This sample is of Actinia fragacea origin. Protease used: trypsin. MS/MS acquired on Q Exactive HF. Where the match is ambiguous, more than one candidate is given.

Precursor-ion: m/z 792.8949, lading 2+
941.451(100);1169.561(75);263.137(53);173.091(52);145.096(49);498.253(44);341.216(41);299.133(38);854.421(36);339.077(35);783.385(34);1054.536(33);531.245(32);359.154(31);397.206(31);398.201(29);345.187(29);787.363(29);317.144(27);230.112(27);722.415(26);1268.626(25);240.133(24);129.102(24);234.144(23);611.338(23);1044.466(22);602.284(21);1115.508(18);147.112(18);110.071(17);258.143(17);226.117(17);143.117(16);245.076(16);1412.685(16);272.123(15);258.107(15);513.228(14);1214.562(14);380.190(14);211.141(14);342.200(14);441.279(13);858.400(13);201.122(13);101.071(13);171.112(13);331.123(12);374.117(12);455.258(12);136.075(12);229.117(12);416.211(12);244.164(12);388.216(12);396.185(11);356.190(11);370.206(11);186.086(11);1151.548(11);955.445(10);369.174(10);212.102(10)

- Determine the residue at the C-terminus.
  It is lysine (K).

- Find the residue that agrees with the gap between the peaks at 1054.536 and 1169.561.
  A residue mass of 115.027, that of aspartate (D), matches the observed gap of 115.025.

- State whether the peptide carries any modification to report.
  The answer is no.

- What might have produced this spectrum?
  * TAGSVDISAGDITYSK | 0.99

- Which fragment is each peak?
  y1+	147.112
y2+	234.144
y3+	397.206
y4+	498.253
y5+	611.338
y7+	783.385
y8+	854.421
y9+	941.451
y10+	1054.536
y11+	1169.561
y12+	1268.626
y14+	1412.685
b2+	173.091
b3+	230.112
b4+	317.144
b5+	416.211
y1-H2O+	129.102
y11-H2O+	1151.548
b3-H2O+	212.102
b4-H2O+	299.133
b5-H2O+	398.201
b6-H2O+	513.228
a2+	145.096
a5+	388.216
int. IS	201.122
int. DI	229.117
int. SAGD	331.123
int. GSVD	359.154
Y immonium	136.075

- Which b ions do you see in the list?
  b2, b3, b4 and b5.

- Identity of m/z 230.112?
  Ion b3+ is the peak at m/z 230.112: the first 3 residues (TAG), charge 1+.

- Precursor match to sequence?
  The calculated value is m/z 792.8912, and the resulting error is +4.6 ppm.

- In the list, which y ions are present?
  y1, y2, y3, y4, y5, y7, y8, y9, y10, y11, y12 and y14.